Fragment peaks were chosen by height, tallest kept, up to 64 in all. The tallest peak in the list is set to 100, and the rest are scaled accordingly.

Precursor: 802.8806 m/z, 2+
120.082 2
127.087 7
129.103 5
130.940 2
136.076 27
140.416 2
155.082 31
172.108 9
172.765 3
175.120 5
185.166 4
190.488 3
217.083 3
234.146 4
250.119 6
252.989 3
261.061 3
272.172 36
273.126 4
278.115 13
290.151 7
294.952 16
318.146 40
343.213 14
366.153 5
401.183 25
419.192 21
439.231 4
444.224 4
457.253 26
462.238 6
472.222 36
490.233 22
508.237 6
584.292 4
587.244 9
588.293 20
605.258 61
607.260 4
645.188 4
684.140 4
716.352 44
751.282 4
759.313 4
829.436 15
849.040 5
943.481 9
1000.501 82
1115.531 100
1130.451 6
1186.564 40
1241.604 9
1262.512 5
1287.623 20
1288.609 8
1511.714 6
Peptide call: PGYTAN[+0.9840]GNIQMNAPR
Assignment confidence: confident, 99%
Molecular formula: C67H105N21O23S | Precursor error: +3.3 ppm | Explained intensity: 81% | Protein match: Calcium-activated chloride channel regulator 2 (CLCA2, Q9UQC9) | Residues: 713-727 | Measured neutral mass: 1603.747 Da | Order taken from the database: P1-G2
Marked peaks: 175.120 is y1 | 272.172 is y2 | 343.213 is y3 | 457.253 is y4 | 588.293 is y5 | 716.352 is y6 | 829.436 is y7 | 943.481 is y8 | 1000.501 is y9 | 1115.531 is y10 | 1186.564 is y11 | 1287.623 is y12 | 155.082 is b2 | 318.146 is b3 | 419.192 is b4 | 490.233 is b5 | 605.258 is b6 | 401.183 is b4-18 | 472.222 is b5-18 | 587.244 is b6-18 | 127.087 is a2 | 290.151 is a3 | 462.238 is a5 | 136.076 is Imm-Y

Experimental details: The sample was taken from Homo sapiens. Precursors were fragmented using HCD.